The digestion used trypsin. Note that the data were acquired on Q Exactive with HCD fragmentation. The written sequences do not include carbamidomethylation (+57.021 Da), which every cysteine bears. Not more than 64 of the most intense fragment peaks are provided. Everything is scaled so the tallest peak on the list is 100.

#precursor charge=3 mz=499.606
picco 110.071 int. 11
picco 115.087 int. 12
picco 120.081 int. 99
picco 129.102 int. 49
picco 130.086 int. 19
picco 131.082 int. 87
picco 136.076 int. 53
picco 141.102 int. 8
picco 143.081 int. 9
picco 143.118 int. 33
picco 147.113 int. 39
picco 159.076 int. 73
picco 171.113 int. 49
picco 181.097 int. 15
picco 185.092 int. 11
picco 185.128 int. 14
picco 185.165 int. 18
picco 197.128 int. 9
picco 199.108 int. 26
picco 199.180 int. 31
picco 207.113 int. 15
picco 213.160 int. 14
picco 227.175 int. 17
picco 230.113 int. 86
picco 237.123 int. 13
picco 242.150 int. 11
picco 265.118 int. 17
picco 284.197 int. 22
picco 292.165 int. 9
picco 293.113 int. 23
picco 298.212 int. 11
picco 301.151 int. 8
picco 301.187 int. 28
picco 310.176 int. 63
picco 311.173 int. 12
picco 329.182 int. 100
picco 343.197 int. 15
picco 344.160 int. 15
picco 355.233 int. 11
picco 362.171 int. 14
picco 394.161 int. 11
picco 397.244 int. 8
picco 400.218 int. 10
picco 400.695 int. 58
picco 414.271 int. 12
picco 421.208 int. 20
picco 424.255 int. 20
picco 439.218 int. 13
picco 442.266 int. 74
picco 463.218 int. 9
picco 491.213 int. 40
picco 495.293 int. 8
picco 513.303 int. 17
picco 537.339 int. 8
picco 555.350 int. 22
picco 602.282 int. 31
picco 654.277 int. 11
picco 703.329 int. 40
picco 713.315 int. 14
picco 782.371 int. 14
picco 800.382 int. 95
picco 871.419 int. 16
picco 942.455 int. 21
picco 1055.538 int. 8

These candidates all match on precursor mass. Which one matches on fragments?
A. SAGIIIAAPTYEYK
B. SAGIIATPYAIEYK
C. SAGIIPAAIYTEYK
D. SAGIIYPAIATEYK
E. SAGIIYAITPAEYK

Best fit: A

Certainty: high
Explained peaks:
147.113	y1
310.176	y2
439.218	y3
602.282	y4
703.329	y5
800.382	y6
400.695	y6^2
871.419	y7
942.455	y8
1055.538	y9
159.076	b2
329.182	b4
442.266	b5
555.350	b6
129.102	y1-18
130.086	y1-17
292.165	y2-18
421.208	y3-18
782.371	y6-18
463.218	y8-17^2
311.173	b4-18
424.255	b5-18
537.339	b6-18
131.082	a2
301.187	a4
414.271	a5
115.087	AA-28 internal
143.081	AA internal
143.118	GI-28 internal
171.113	GI internal
181.097	PT-18 internal
185.128	IA internal
199.108	PT internal
199.180	II-28 internal
227.175	II internal
237.123	TY-28 internal
242.150	AGI internal
265.118	TY internal
284.197	GII internal
293.113	YE internal
298.212	IIA internal
344.160	PTY-18 internal
355.233	AGII internal
362.171	PTY internal
394.161	TYE internal
491.213	PTYE internal
654.277	PTYEY internal
136.076	immonium Y